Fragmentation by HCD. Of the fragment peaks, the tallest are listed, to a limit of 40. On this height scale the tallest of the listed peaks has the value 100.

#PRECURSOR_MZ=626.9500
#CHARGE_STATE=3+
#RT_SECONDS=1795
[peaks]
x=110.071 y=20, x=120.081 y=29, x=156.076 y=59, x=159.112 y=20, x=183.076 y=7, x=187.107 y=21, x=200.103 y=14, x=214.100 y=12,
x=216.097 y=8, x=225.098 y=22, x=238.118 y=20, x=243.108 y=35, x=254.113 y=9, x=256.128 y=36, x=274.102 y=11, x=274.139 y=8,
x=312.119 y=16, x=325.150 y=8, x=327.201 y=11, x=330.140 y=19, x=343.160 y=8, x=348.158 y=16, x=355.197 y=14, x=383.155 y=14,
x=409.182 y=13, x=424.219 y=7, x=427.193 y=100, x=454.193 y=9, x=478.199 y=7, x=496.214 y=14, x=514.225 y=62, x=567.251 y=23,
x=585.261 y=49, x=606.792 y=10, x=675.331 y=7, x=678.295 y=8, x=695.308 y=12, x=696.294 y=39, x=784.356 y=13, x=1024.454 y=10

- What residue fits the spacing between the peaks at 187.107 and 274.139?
  gap=87.032; residue=serine (S); residue mass=87.032

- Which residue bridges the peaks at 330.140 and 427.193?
  Here the gap is 97.053, a match for proline (P) with its residue mass of 97.053.

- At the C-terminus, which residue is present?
  H = histidine.

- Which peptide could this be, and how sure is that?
  VSSVSSQFSDAAQASPSSH
Certainty: confident
Other possibilities: none close

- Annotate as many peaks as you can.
  427.193 y4, 514.225 y5, 156.076 y1, 585.261 y6, 696.294 y7-NH3, 256.128 b3-H2O, 243.108 y2, 120.081 Imm-F, 567.251 y6-H2O, 225.098 y2-H2O, 187.107 b2, 159.112 a2, 110.071 Imm-H, 330.140 y3, 348.158 y7-H2O++, 200.103 internal-AQ, 355.197 b4-H2O, 496.214 y5-H2O, 409.182 y4-H2O, 784.356 y8, 695.308 y7-H2O, 214.100 y4++, 274.102 internal-SDA, 1024.454 b10, 216.097 internal-SQ, 274.139 b3, 343.160 internal-ASPS, 675.331 b7

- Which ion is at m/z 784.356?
  The ion y8 gives the peak at m/z 784.356; it corresponds to the last 8 residues (AQASPSSH), charge 1+.

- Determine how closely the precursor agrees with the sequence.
  By calculation the m/z is 626.9537, which means an error of -5.8 ppm.